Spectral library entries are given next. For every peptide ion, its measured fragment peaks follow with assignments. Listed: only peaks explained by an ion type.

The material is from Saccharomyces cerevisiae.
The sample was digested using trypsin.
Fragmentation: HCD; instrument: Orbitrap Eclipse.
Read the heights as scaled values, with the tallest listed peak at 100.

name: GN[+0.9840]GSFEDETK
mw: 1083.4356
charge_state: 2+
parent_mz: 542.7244
mz: [173.05, 202.08, 207.11, 217.08, 230.08, 235.11, 245.07, 248.16, 299.10, 317.11, 359.19, 374.12, 377.20, 384.67, 447.69, 492.23, 505.21, 514.21, 533.72, 534.23, 603.26, 621.27, 750.33, 768.34, 837.36, 855.37, 894.39, 912.39]
intensity: [44, 5, 8, 13, 15, 5, 11, 31, 14, 6, 10, 6, 11, 9, 11, 38, 14, 6, 8, 8, 14, 71, 5, 100, 8, 72, 10, 60]
ion: ["b2", "a3", "SF-CO internal", "ED-CO internal", "b3", "SF internal", "ED internal", "y2", "b4-H2O", "b4", "y3-H2O", "EDE internal", "y3", "y6^2", "y8-H2O^2", "y4", "y9-H2O^2", "y9^2", "precursor-H2O^2", "precursor-H2O^2 M+1", "y5-H2O", "y5", "y6-H2O", "y6", "y7-H2O", "y7", "y8-H2O", "y8"]
Confidence: 95%